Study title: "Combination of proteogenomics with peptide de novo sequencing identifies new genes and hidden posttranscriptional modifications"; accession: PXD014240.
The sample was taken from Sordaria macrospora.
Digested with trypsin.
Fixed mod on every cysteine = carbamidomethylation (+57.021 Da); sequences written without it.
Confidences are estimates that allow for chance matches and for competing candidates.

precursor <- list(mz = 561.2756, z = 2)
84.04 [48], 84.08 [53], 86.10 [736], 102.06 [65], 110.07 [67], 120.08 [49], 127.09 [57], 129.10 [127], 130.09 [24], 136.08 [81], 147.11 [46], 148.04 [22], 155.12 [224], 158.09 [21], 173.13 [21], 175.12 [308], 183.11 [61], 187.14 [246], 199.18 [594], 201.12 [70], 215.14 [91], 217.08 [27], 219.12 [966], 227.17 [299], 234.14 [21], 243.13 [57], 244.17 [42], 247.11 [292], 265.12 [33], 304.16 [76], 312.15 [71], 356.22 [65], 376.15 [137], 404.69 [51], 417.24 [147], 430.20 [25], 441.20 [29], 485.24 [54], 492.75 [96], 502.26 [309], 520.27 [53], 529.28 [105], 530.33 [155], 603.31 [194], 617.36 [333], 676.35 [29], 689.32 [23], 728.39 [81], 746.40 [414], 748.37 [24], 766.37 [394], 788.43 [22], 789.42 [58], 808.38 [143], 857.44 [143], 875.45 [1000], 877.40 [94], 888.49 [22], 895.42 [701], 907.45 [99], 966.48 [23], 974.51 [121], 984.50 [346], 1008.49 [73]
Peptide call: M(ox)VEESLLER
Assignment confidence: 90%
Theoretical neutral mass: 1120.5434 Da
Bonds covered: 8 of 8
Protein match: NADH-cytochrome b5 reductase (SMACR_08879, A0A8S9A0G8)
Protein positions: 1-9
Protein's organism: Sordaria macrospora
Neutral mass: 1120.537 Da
Labelled peaks:
  84.04 imm E-H2O
  86.10 imm L/I
  102.06 imm E
  158.09 y1-NH3
  173.13 int(SL-CO)
  175.12 y1
  183.11 b2-CH4SO
  201.12 int(SL)
  215.14 int(LE-CO)
  217.08 int(ES)
  219.12 a2
  243.13 int(LE)
  247.11 b2
  304.16 y2
  312.15 b3-CH4SO
  376.15 b3
  417.24 y3
  441.20 b4-CH4SO
  529.28 precursor-CH4SO(2+)
  530.33 y4
  617.36 y5
  728.39 y6-H2O
  746.40 y6
  857.44 y7-H2O
  875.45 y7
  974.51 y8
Likely interfering peptide: LLEYTPTER, 2+, precursor 561.30. Ions: b2 227.17, b3 356.22, y4 502.26, y5 603.31, y6 766.37, y7 895.42